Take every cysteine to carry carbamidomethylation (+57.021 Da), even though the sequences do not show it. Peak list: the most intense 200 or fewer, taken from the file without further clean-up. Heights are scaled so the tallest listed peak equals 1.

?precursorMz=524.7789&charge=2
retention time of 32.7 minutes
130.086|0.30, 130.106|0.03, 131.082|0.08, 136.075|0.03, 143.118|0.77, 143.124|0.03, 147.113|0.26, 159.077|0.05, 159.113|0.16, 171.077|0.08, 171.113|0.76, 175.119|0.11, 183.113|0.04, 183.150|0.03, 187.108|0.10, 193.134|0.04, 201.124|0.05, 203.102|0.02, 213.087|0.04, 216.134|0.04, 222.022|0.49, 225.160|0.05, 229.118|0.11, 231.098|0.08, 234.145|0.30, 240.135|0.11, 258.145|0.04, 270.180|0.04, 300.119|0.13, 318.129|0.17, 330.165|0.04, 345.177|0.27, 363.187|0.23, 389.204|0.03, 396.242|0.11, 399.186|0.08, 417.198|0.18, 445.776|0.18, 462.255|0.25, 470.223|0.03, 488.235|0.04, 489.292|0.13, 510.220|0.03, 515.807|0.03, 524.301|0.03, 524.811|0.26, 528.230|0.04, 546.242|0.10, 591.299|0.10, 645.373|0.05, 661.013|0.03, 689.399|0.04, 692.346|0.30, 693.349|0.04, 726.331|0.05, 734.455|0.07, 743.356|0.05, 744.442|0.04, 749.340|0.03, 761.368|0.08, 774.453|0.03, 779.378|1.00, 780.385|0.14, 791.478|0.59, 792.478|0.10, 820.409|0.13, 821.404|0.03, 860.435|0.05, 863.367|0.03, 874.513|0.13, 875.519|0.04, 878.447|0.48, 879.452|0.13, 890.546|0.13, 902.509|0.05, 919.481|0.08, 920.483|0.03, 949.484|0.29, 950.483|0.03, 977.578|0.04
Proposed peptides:
* VAVSTEVESK: 0.99
Modified residues: none
Precursor error: -1.5 ppm
Explained intensity: 65%
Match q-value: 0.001
Specificity: one end was not made by the enzyme
Peak assignments: 130.086 [y1-NH3+] | 143.118 [a2+] | 147.113 [y1+] | 159.113 [int. VS-CO] | 171.113 [b2+] | 187.108 [int. VS] | 201.124 [int. EV-CO] | 203.102 [int. TE-CO] | 213.087 [int. TE-H2O] | 216.134 [y2-H2O+] | 229.118 [int. EV] | 231.098 [int. TE] | 234.145 [y2+] | 240.135 [int. AVS-H2O] | 258.145 [int. AVS] | 270.180 [b3+] | 300.119 [int. STE-H2O] | 318.129 [int. STE] | 330.165 [int. TEV] | 345.177 [y3-H2O+] | 363.187 [y3+] | 417.198 [int. VSTE] | 462.255 [y4+] | 591.299 [y5+] | 692.346 [y6+] | 693.349 [y6+ M+1] | 761.368 [y7-H2O+] | 779.378 [y7+] | 780.385 [y7+ M+1] | 860.435 [y8-H2O+] | 878.447 [y8+] | 879.452 [y8+ M+1] | 949.484 [y9+] | 950.483 [y9+ M+1]

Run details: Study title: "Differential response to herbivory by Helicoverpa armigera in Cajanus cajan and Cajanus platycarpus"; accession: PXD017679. The sample was prepared from Cajanus cajan. Experimental condition: material: leaf. Cleaved with trypsin. Mass spectrometer: Q Exactive HF.